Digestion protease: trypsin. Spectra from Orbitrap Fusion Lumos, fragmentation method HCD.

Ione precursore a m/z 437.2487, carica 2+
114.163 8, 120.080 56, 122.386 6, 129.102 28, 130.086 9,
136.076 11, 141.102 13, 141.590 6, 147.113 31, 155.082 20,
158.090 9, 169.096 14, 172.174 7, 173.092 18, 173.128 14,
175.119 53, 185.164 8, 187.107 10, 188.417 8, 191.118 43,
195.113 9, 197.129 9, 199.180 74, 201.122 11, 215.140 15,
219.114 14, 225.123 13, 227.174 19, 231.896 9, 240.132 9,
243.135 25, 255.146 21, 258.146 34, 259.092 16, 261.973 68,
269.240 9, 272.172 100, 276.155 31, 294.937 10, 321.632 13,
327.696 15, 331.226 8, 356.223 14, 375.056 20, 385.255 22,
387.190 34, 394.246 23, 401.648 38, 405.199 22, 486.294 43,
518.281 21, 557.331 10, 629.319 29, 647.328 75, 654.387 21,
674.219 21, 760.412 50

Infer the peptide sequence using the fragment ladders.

Precursor neutral mass is 872.483 Da (m/z 437.2487, charge state 2+).

We read the y series from the C-terminus, starting from water plus a proton (19.018):
y1 147.113: +128.095 = K
y2 276.155: +129.042 = E
y3 405.199: +129.044 = E
y4 518.281: +113.082 = L/I
y5 647.328: +129.047 = E
y6 760.412: +113.084 = L/I
MH+ exceeds the last y ion by 113.08, corresponding to L/I

Here is the b series, read from the N-terminus and starting from a proton (1.007):
b2 227.174: +226.167 = maybe L/I + L/I
b3 356.223: +129.049 = E

The matched peptide is LLELEEK, calculated mass 872.485 Da. These steps cannot tell L from I.

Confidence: 0.98
Matched peaks: 647.328 (y5), 199.180 (a2), 760.412 (y6), 387.190 (y3-H2O), 258.146 (y2-H2O), 276.155 (y2), 147.113 (y1), 629.319 (y5-H2O), 129.102 (y1-H2O), 405.199 (y3), 518.281 (y4), 227.174 (b2), 356.223 (b3), 130.086 (y1-NH3)